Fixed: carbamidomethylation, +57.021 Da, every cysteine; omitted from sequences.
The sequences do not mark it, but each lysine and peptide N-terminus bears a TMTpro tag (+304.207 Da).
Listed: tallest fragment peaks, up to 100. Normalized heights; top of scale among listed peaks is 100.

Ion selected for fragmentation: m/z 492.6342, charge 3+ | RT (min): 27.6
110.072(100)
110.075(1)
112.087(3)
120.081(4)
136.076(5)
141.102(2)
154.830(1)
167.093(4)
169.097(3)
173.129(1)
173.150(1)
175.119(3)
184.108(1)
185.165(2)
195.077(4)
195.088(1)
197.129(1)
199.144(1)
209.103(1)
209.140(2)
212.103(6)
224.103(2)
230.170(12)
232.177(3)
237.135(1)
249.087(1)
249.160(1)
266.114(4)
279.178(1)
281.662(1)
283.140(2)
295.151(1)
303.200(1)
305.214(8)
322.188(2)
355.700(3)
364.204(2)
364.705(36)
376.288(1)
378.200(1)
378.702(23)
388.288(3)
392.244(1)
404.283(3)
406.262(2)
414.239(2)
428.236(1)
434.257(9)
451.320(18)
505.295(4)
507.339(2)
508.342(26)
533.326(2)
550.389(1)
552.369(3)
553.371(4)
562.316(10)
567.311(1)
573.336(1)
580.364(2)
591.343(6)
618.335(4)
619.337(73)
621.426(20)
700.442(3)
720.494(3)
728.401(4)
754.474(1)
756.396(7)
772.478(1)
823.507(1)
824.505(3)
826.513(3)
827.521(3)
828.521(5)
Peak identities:
mz,ion
110.072,imm. H
167.093,int GH-CO
195.088,int GH
209.140,int HV-CO
237.135,int HV
305.214,whole tag
378.702,b5^2
406.262,a1
428.236,b6^2
434.257,b1
451.320,y1
505.295,b2
508.342,y2
562.316,b3
591.343,a4
619.337,b4
621.426,y3
720.494,y4
728.401,a5
756.396,b5
Likeliest peptide: EAGGHVIGK (confidence 99%)
Calculated monoisotopic mass: 1474.8753 Da
Explained intensity: 66%
Neutral mass: 1474.881 Da
Residues whose order the peaks leave open: none

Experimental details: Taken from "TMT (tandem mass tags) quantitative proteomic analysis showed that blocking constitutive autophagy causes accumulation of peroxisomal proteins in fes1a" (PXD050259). The sample originates from Arabidopsis thaliana. Experimental condition: material: seedlings; medium: MS solid medium. Enzyme used for proteolysis: trypsin. Acquired on Q Exactive HF with HCD.